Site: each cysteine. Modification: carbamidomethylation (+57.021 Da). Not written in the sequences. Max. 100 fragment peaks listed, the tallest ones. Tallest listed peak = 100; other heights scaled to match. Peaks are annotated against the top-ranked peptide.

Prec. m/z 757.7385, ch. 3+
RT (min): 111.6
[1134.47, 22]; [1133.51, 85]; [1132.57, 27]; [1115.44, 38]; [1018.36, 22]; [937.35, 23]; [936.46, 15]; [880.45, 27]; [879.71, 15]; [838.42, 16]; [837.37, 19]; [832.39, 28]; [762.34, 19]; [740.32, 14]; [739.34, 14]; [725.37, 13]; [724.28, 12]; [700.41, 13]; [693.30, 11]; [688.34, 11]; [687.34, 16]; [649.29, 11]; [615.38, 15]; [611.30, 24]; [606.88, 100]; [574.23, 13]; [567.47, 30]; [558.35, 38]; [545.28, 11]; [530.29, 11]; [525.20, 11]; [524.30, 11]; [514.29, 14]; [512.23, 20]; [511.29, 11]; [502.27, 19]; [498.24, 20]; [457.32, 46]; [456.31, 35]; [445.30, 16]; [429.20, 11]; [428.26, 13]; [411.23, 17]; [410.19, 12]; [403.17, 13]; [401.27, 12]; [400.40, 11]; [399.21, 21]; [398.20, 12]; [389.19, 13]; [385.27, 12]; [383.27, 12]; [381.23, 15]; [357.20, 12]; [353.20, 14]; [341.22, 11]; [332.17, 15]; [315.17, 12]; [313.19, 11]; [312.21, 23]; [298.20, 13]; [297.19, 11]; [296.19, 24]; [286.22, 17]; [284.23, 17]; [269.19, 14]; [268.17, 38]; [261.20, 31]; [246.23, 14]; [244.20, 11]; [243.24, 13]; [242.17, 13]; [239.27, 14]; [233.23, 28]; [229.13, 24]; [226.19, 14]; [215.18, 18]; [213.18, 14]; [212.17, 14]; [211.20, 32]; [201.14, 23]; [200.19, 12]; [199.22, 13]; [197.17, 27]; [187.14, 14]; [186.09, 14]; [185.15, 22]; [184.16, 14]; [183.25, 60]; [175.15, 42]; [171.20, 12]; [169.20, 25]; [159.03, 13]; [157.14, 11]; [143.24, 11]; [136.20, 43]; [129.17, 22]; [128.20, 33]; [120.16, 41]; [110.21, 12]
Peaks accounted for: 120.16 [Imm-F]; 136.20 [Imm-Y]; 157.14 [y1-H2O+]; 159.03 [Imm-W]; 175.15 [y1+]; 233.23 [a2+]; 261.20 [b2+]; 403.17 [y3+]; 530.29 [b10++]; 558.35 [y9++]; 606.88 [y10++]; 762.34 [b7+]; 832.39 [y7+]; 1018.36 [y8+]; 1115.44 [y9+]
Best candidate: LFIGPYALPSPPWGSVWLDR
Match confidence: probable, 90%
Modifications: none | Error: +2.1 ppm | Explained intensity: 24% | Observed mass: 2270.194 Da

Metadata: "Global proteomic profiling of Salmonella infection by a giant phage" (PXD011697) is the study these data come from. The sample analysed here came from Salmonella phage SPN3US. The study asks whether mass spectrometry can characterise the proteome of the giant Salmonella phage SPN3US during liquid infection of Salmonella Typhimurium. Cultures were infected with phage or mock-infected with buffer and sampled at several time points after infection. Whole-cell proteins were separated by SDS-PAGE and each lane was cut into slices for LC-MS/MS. Experimental condition: material: cells; medium: M9CA medium with glucose. For digestion, trypsin was used. MS/MS acquired on Orbitrap Fusion Lumos. Fragments were measured at unit resolution, so match them within 0.5 m/z.